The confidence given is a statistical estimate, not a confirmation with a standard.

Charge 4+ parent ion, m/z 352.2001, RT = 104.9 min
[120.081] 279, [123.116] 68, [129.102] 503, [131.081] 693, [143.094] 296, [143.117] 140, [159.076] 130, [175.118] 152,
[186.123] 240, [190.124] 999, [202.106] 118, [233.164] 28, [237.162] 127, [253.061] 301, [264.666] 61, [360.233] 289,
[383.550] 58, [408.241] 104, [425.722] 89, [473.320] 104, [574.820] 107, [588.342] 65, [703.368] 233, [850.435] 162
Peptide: SAVGKLFN(deam)DLGKR (confidence 0.99)
Formula: C62H104N18O19
Error: -0.9 ppm
Share of listed intensity explained: 51%
Backbone bonds with an ion: 8 of 12
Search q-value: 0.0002
From protein: Large ribosomal subunit protein bL17 (rplQ, Q88QL0)
Position in protein: 74-86
Species: Pseudomonas putida
Order not shown by the fragments: S1-A2, G4-L6, G11-K12
Labelled peaks:
[120.081] 279 = Imm-F, [123.116] 68 = ?, [129.102] 503 = ?, [131.081] 693 = a2+, [143.094] 296 = ?, [143.117] 140 = ?, [159.076] 130 = b2+, [175.118] 152 = y1+,
[186.123] 240 = internal-GK, [190.124] 999 = ?, [202.106] 118 = ?, [233.164] 28 = ?, [237.162] 127 = y4++, [253.061] 301 = ?, [264.666] 61 = ?, [360.233] 289 = y3+,
[383.550] 58 = y10+++, [408.241] 104 = ?, [425.722] 89 = y7++, [473.320] 104 = y4+, [574.820] 107 = y10++, [588.342] 65 = y5+, [703.368] 233 = y6+, [850.435] 162 = y7+

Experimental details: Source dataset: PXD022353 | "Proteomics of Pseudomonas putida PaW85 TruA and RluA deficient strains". Source species: Pseudomonas putida KT2440. Recorded for this sample: strain: PaW85 (KT2440 isogenic); material: whole cells; genotype: rluA deletion; medium: M9 glucose + casamino acids; time: mid-log phase. The digestion used trypsin. Instrument = LTQ Orbitrap XL.